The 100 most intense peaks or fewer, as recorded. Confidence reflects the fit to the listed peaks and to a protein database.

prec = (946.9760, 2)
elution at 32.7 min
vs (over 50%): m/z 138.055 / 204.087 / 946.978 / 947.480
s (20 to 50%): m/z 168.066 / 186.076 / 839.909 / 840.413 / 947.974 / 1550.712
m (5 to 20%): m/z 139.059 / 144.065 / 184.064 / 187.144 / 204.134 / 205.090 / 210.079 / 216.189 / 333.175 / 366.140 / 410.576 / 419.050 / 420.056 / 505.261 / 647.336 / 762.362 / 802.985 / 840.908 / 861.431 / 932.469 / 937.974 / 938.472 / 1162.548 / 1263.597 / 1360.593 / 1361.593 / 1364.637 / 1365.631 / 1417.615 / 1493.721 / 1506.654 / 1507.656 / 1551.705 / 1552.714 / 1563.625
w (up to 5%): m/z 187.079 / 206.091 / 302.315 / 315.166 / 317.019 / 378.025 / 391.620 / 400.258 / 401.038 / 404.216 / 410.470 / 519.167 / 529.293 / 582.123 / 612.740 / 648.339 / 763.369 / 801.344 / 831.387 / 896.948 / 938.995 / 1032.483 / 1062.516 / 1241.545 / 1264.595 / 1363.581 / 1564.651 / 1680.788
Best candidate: TLKGETTTEAVDAATAE(+57.02)K
Probability correct: 0.45
Also possible: TLKGETTTEAVDAATAEK(+57.02), probability 0.30
Measured neutral mass: 1891.937 Da
Peak annotations (best match):
m/z 947.480: precursor++ M+1
m/z 946.978: precursor++
m/z 839.909: y16++
m/z 947.974: precursor++ M+2
m/z 1550.712: y15
m/z 840.413: y16++ M+1
m/z 1551.705: y15 M+1
m/z 1364.637: y13
m/z 762.362: y7
m/z 840.908: y16++ M+2
m/z 1162.548: y11
m/z 505.261: y4
m/z 938.472: precursor-NH3++
m/z 1263.597: y12
m/z 647.336: y6
m/z 187.144: a2
m/z 1365.631: y13 M+1
m/z 861.431: y8
m/z 937.974: precursor-H2O++
m/z 932.469: y9
m/z 1552.714: y15 M+2
m/z 333.175: y2
m/z 1493.721: y14
m/z 404.216: y3
m/z 1264.595: y12 M+1
m/z 529.293: b5
m/z 763.369: y7 M+1
m/z 315.166: y2-H2O
m/z 648.339: y6 M+1
m/z 831.387: y16-NH3++
m/z 400.258: b4

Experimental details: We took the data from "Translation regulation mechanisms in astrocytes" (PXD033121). Sample origin: Mus musculus. Digestion enzyme: trypsin. Instrument = Q Exactive HF; fragmentation = HCD.